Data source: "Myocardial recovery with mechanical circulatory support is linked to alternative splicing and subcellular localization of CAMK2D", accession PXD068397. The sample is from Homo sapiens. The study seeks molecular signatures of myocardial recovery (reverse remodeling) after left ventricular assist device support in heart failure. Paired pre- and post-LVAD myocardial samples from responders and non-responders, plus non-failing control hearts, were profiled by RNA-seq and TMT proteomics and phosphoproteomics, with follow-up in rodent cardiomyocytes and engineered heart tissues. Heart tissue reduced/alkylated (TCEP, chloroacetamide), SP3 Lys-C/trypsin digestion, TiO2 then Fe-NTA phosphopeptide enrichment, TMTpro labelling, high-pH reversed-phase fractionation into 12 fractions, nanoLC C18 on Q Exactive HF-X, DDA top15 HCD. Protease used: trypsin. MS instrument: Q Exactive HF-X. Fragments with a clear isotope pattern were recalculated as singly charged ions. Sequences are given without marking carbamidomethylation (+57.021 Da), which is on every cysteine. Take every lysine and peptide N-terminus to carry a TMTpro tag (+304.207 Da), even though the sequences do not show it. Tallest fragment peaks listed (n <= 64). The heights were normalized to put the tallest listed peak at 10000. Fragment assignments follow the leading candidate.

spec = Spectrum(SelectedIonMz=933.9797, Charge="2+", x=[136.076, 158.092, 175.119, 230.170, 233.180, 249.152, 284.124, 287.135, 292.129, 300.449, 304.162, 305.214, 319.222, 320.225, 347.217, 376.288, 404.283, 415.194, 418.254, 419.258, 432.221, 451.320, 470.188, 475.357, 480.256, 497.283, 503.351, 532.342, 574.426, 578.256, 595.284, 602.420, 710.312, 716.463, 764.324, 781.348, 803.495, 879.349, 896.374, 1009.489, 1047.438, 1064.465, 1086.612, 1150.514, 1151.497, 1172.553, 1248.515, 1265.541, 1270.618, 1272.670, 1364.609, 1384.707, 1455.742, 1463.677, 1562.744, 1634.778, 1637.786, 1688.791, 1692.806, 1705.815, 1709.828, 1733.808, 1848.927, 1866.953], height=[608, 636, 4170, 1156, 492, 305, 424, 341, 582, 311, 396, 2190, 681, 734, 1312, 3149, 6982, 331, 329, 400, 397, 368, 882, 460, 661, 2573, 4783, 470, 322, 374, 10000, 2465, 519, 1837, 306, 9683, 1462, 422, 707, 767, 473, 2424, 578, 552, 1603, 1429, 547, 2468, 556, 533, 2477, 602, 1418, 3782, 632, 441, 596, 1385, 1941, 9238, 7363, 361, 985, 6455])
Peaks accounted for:
mz,ion
136.076,imm. Y
158.092,y1-NH3
175.119,y1
284.124,int. PAN[Deamidated]
287.135,y2-NH3
292.129,int. YQ
304.162,y2
305.214,whole tag
376.288,a1
404.283,b1
415.194,y3-NH3
432.221,y3
470.188,int. PAN[Deamidated]AD
475.357,a2
503.351,b2
574.426,a3
578.256,y4-NH3
595.284,y4
602.420,b3
710.312,y5
716.463,b4
764.324,y6-NH3
781.348,y6
803.495,b5
879.349,y7-NH3
896.374,y7
1047.438,y9-NH3
1064.465,y9
1086.612,b8
1151.497,y10
1248.515,y11-NH3
1265.541,y11
1272.670,b10
1364.609,y12
1463.677,y13
1866.953,prec
Peptide call: VVVNSPAN[Deamidated]ADYQER
Probability: 99%
Mods: deamidation on N8 | Precursor mass error: +0.2 ppm | Bonds covered: 12 of 13 | Organism: Homo sapiens | Neutral mass: 1865.945 Da | Residues whose order the peaks leave open: P6-A7